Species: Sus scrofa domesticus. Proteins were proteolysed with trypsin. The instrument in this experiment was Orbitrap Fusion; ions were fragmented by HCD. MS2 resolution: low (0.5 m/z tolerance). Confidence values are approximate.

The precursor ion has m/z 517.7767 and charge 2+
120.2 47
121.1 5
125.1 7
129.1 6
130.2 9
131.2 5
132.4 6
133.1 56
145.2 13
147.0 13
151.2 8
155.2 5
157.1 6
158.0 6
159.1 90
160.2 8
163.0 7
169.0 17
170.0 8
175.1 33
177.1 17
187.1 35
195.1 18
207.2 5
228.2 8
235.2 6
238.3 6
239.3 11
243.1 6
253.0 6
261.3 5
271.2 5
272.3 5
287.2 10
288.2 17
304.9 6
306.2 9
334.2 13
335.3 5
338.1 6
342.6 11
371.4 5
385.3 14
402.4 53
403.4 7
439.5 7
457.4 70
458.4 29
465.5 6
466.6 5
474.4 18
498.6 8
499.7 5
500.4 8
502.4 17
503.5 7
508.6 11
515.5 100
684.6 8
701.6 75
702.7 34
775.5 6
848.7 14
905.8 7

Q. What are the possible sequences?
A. EGFWLNLR (0.99)

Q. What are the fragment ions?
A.
- imm. F, 120.2
- y1-H2O, 157.1
- b2-H2O, 169.0
- y1, 175.1
- b2, 187.1
- y2-NH3, 271.2
- y2, 288.2
- a3, 306.2
- b3, 334.2
- y3-NH3, 385.3
- y3, 402.4
- y3 13C, 403.4
- b4-H2O, 502.4
- b4-H2O 13C, 503.5
- y4, 515.5
- y5-NH3, 684.6
- y5, 701.6
- y5 13C, 702.7
- y6, 848.7
- y7, 905.8

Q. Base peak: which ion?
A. m/z 515.5 corresponds to y4, i.e. the last 4 residues (LNLR), charge 1+.

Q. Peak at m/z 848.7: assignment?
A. What appears at m/z 848.7 is y6, namely the last 6 residues (FWLNLR), charge 1+.